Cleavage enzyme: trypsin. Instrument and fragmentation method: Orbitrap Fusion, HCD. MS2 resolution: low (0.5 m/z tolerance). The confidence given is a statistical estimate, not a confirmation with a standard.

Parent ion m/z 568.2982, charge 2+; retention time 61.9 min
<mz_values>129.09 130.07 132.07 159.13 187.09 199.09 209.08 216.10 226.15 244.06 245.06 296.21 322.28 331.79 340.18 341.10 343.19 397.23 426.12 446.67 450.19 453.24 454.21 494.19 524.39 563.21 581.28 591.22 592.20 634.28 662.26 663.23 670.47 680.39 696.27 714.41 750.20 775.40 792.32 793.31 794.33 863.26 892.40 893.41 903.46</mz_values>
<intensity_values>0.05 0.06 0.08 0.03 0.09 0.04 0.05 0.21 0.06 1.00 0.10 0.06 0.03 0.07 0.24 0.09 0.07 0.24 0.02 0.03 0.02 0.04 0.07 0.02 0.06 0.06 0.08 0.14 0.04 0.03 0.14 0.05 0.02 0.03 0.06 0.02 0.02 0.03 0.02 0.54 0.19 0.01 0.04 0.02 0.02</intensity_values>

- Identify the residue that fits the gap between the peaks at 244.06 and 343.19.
  A gap of 99.13 fits valine (V), residue mass 99.07.

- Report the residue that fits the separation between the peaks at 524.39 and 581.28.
  A difference of 56.89 is observed; it matches glycine (G), residue mass 57.02.

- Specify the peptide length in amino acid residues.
  11 amino acid residues.

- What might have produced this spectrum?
  GWVPDGAIHAI (0.99)

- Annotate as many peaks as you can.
  132.07 = y(1), 340.18 = y(3), 453.24 = y(4), 524.39 = y(5), 581.28 = y(6), 696.27 = y(7), 793.31 = y(8), 397.23 = y(8)++, 892.40 = y(9), 446.67 = y(9)++, 244.06 = b(2), 343.19 = b(3), 775.40 = y(8)-H2O, 226.15 = b(2)-H2O, 216.10 = a(2), 159.13 = immonium W, 794.33 = y(8) iso1, 893.41 = y(9) iso1

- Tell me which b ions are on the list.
  b2 and b3.

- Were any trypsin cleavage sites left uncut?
  No missed cleavages.